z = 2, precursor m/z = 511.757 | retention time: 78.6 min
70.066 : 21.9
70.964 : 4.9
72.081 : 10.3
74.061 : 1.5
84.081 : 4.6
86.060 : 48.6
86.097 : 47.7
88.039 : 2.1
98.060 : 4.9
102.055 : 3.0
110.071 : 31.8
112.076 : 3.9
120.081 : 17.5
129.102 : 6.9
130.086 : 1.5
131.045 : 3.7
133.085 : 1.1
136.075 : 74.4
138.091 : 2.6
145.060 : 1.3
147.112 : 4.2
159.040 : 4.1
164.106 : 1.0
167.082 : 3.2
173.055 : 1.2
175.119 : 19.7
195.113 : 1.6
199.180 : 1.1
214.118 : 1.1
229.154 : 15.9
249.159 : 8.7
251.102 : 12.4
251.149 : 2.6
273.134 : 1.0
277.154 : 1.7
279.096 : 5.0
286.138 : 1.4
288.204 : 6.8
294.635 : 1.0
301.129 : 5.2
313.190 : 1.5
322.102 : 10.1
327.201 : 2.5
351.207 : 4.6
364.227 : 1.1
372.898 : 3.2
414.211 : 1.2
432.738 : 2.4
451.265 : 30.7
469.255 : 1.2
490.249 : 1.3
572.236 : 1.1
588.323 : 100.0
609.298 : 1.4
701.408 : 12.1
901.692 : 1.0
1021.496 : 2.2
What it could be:
#1 (+43.01)-DYLHYIR	0.80
Measured neutral mass: 1021.499 Da
Ion assignments:
70.066 : 21.9 (n/a)
70.964 : 4.9 (n/a)
72.081 : 10.3 (n/a)
74.061 : 1.5 (n/a)
84.081 : 4.6 (n/a)
86.060 : 48.6 (n/a)
86.097 : 47.7 (imm(L/I))
88.039 : 2.1 (imm(D))
98.060 : 4.9 (n/a)
102.055 : 3.0 (n/a)
110.071 : 31.8 (imm(H))
112.076 : 3.9 (n/a)
120.081 : 17.5 (n/a)
129.102 : 6.9 (n/a)
130.086 : 1.5 (n/a)
131.045 : 3.7 (a1)
133.085 : 1.1 (n/a)
136.075 : 74.4 (imm(Y))
138.091 : 2.6 (n/a)
145.060 : 1.3 (n/a)
147.112 : 4.2 (n/a)
159.040 : 4.1 (b1)
164.106 : 1.0 (n/a)
167.082 : 3.2 (n/a)
173.055 : 1.2 (n/a)
175.119 : 19.7 (y1)
195.113 : 1.6 (n/a)
199.180 : 1.1 (n/a)
214.118 : 1.1 (n/a)
229.154 : 15.9 (n/a)
249.159 : 8.7 (internal YL-CO)
251.102 : 12.4 (n/a)
251.149 : 2.6 (internal LH)
273.134 : 1.0 (internal HY-CO)
277.154 : 1.7 (internal YL)
279.096 : 5.0 (n/a)
286.138 : 1.4 (n/a)
288.204 : 6.8 (y2)
294.635 : 1.0 (n/a)
301.129 : 5.2 (internal HY)
313.190 : 1.5 (n/a)
322.102 : 10.1 (b2)
327.201 : 2.5 (n/a)
351.207 : 4.6 (y5^2)
364.227 : 1.1 (n/a)
372.898 : 3.2 (n/a)
414.211 : 1.2 (internal YLH)
432.738 : 2.4 (y6^2)
451.265 : 30.7 (y3)
469.255 : 1.2 (n/a)
490.249 : 1.3 (n/a)
572.236 : 1.1 (n/a)
588.323 : 100.0 (y4)
609.298 : 1.4 (n/a)
701.408 : 12.1 (y5)
901.692 : 1.0 (n/a)
1021.496 : 2.2 (n/a)

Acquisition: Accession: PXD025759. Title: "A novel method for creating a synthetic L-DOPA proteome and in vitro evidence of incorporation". This one is from Homo sapiens. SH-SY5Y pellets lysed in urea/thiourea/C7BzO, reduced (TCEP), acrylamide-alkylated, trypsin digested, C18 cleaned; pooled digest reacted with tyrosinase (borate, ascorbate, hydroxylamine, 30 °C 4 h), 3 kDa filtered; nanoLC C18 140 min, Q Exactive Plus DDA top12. Sample details: strain: SH-SY5Y; material: cell lysate tryptic digest (pooled, untreated cells); treatment: tyrosinase conversion; dose: tyrosinase:peptide 10:1. Digestion of the proteins employed trypsin.